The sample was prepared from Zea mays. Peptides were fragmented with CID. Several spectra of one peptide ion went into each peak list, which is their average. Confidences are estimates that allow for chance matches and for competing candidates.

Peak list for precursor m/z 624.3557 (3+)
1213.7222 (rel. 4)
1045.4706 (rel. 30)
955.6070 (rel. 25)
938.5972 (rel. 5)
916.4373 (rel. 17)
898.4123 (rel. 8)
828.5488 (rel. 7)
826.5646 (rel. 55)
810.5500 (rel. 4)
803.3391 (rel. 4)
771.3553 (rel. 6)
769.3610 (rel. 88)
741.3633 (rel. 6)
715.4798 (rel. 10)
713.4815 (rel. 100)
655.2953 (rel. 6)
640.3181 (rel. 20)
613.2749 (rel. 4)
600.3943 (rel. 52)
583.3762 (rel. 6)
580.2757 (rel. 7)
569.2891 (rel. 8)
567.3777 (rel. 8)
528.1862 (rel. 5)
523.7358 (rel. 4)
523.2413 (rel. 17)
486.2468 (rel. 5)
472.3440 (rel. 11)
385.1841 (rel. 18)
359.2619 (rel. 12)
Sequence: LKDPDAEFEIIQILVK - 99%
Backbone bonds with an ion: 9 of 15 | Residues the ladder does not order: L1-D5, L14-K16
What each peak is:
359.2619  y3
472.3440  y4
600.3943  y5
713.4815  y6
826.5646  y7
955.6070  y8
569.2891  b5
640.3181  b6
769.3610  b7
385.1841  b7 2+
916.4373  b8
1045.4706  b9
523.2413  b9 2+
583.3762  y5-NH3
1213.7222  y10-H2O
898.4123  b8-H2O
741.3633  a7
523.7358  b9 2+ isotope